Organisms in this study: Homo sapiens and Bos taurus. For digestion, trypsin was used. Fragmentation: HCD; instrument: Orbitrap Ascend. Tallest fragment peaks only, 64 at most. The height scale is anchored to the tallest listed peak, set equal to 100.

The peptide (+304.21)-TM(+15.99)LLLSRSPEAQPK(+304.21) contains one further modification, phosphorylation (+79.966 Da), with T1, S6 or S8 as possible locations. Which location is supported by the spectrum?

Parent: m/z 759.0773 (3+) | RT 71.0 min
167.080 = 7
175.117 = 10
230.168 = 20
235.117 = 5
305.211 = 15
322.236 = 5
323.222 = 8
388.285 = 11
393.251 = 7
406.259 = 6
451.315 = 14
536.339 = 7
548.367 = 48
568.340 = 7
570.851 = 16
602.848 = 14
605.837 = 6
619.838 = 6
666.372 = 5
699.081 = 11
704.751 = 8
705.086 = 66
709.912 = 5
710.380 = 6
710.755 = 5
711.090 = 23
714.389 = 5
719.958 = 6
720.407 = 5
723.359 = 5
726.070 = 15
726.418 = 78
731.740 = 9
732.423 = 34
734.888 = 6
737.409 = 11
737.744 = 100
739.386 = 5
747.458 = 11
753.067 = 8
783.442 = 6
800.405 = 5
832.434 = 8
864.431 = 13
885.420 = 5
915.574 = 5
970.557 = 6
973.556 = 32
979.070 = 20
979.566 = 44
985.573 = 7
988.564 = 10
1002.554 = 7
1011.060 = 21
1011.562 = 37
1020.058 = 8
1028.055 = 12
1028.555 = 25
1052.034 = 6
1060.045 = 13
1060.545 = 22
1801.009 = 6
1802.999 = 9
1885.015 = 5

S8 is the modified position, so the peptide reads (+304.21)-TM(+15.99)LLLSRS(+79.97)PEAQPK(+304.21). ion(s): b7++ at 568.340 and b6+ at 979.566 | fits: S8 | does not fit: S6. The signal assigned to b1+ at 406.259, b7++ at 568.340 and b6+ at 979.566 is compatible with S8 and not with T1.

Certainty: 98%
Fragment matches: 451.32 y1+; 548.37 y2+; 747.46 y4+; 973.56 y6+; 406.26 b1+; 666.37 b3+; 979.57 b6+; 568.34 b7++; 800.41 b11++; 864.43 b12++; 915.57 b6-CH4SO+; 602.85 b8-H3PO4++; 726.42 prec-H3PO4+++; 737.74 prec-CH4SO+++; 753.07 prec-H2O+++; 305.21 intact tag